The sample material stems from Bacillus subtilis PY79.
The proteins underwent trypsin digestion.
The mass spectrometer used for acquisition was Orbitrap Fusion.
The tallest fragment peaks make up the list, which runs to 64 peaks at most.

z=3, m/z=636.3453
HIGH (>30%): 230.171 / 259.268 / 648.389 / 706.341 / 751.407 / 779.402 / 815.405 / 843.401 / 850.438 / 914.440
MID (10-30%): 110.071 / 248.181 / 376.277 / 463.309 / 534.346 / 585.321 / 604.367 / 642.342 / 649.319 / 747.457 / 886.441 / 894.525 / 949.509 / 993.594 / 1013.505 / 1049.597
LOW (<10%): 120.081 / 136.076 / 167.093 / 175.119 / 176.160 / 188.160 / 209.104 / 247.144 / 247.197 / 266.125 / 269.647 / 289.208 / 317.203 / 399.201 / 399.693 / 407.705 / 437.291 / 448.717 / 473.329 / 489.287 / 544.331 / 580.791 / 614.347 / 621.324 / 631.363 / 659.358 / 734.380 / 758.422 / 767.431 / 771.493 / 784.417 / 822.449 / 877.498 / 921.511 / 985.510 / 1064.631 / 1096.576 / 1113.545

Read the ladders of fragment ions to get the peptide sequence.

The precursor at m/z 636.3453 with charge 3+ has a neutral mass of 1906.014 Da.

Reading the y ions from the C-terminus, with water plus a proton (19.018) as the start:
y1 376.277: +357.259 = K(+229.16)
y2 463.309: +87.032 = S
y3 534.346: +71.037 = A
y4 648.389: +114.043 = N
y5 747.457: +99.068 = V
y6 894.525: +147.068 = F
y7 993.594: +99.069 = V
y8 1064.631: +71.037 = A
Gap between the last y ion and the whole peptide (MH+): 842.39 = an unassigned stretch

b ions, from the N-terminus, starting at a proton (1.007):
b1 317.203: +316.196 = S with the terminal +229.16
b? 649.319: +332.116 = an unassigned stretch
b? 706.341: +57.022 = G
b? 843.401: +137.060 = H
b? 914.440: +71.039 = A
b? 1013.505: +99.065 = V

Together the steps give [TMT6plex]-S[332.116]GHAVFVNASK[TMT6plex], with each open stretch written as its mass.

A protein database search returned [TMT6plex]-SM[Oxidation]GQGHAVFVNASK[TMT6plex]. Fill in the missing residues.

M[Oxidation]GQ weighs 332.115, for the gap of 332.116.
Its calculated mass is 1906.014 Da, and the precursor gives 1906.014.

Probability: 99%
Identified fragments:
y1	376.277
y2	463.309
y3	534.346
y4	648.389
y5	747.457
y6	894.525
y7	993.594
y8	1064.631
b1	317.203
b4	649.319
b5	706.341
b6	843.401
b7	914.440
b8	1013.505
b9++	580.791
y4-NH3	631.363
y6-NH3	877.498
b4-CH4SO	585.321
b5-CH4SO	642.342
b6-CH4SO	779.402
b7-CH4SO	850.438
b7-H2O++	448.717
b8-CH4SO	949.509
b9-CH4SO	1096.576
b10-H2O++	621.324
a1	289.208
a6	815.405
a7	886.441
a8	985.510
int HA	209.104
int VF	247.144
int GHA	266.125
immonium H	110.071
immonium F	120.081
intact tag	230.171